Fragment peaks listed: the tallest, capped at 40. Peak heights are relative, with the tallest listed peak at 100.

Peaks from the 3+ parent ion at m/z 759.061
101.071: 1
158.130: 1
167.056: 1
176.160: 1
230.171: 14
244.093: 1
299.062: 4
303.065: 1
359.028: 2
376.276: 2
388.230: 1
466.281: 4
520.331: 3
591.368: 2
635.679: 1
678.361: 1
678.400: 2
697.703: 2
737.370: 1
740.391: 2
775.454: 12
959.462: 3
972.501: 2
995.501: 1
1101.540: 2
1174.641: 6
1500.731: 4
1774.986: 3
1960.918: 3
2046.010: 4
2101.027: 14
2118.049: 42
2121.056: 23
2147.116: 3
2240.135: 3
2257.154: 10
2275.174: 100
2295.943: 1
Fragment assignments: 376.28 -> y(1)+ | 520.33 -> y(3)+ | 591.37 -> y(4)+ | 678.40 -> y(5)+ | 775.45 -> y(6)+ | 388.23 -> y(6)++ | 466.28 -> y(7)++ | 1174.64 -> y(9)+ | 1774.99 -> y(12)+ | 2147.12 -> y(16)+ | 972.50 -> b(8)+ | 1101.54 -> b(9)+ | 1500.73 -> b(12)+ | 101.07 -> a(2)+ | 2275.17 -> prec+ | 230.17 -> whole tag
ID: GAGGEENK(+229.16)ENERPSAGSK(+229.16)
Conf.: very high
Modifications: a TMT 6/10/11-plex tag on K8 and a TMT 6/10/11-plex tag on K18 | Theoretical neutral mass: 2274.1606 Da | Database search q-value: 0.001 | Protein match: Signal recognition particle subunit SRP68 (SRP68, Q9UHB9) | Location: 32-49 | Observed mass: 2274.161 Da | Residues the ladder does not order: G1-A2, G3-E6, N7-K8, N10-E11, G16-S17

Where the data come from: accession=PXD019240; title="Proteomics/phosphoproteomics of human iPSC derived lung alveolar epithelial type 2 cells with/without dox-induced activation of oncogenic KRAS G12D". organism=Homo sapiens. Sample conditions: strain: iPSC line with NKX2-1 GFP and SFTPC tdTomato reporters; material: iPSC-derived alveolar epithelial type 2 cells; genotype: doxycycline-inducible KRAS G12D in AAVS1; extract: whole proteome; tmt mix: doxycycline vs vehicle. Cleavage enzyme: trypsin. Measured on Q Exactive HF-X. Note that fragments of known charge are reported as if singly charged.